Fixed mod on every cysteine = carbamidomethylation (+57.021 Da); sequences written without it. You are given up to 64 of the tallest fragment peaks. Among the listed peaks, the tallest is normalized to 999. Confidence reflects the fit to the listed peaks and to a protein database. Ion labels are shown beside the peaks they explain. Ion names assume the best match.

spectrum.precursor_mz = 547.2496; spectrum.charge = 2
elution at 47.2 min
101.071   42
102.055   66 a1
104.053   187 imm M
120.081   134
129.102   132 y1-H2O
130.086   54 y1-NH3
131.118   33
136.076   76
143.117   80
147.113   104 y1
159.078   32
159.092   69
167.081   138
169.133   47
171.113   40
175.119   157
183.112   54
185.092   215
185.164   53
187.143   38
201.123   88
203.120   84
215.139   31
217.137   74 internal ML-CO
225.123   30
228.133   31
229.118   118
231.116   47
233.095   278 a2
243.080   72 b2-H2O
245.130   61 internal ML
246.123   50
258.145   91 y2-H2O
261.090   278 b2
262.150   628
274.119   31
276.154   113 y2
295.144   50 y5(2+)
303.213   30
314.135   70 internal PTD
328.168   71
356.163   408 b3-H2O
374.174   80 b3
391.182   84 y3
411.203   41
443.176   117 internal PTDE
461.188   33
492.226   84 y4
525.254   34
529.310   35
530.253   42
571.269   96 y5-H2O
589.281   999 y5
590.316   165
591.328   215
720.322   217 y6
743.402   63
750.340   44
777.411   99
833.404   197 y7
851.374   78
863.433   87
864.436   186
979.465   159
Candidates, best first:
- EMLMPTDEK | 99%
Modifications: none
Molecular formula: C45H76N10O17S2
Monoisotopic mass: 1092.4831 Da
Precursor mass error: +1.4 ppm
Share of listed intensity explained: 51%
Species: Marchantia polymorpha

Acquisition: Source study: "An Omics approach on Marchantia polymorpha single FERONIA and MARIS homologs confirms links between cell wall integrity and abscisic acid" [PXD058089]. Organism: Marchantia polymorpha. Experimental condition: run type: fraction series; material: thallus with rhizoids; pooled conditions: Tak-1, Tak-2, Mpfer-1, Mpmri-1; extract: strong cation exchange fractionation; fraction: SCX fraction 6. Enzyme: trypsin. The mass spectrometer used was Q Exactive Plus, with HCD as the fragmentation method.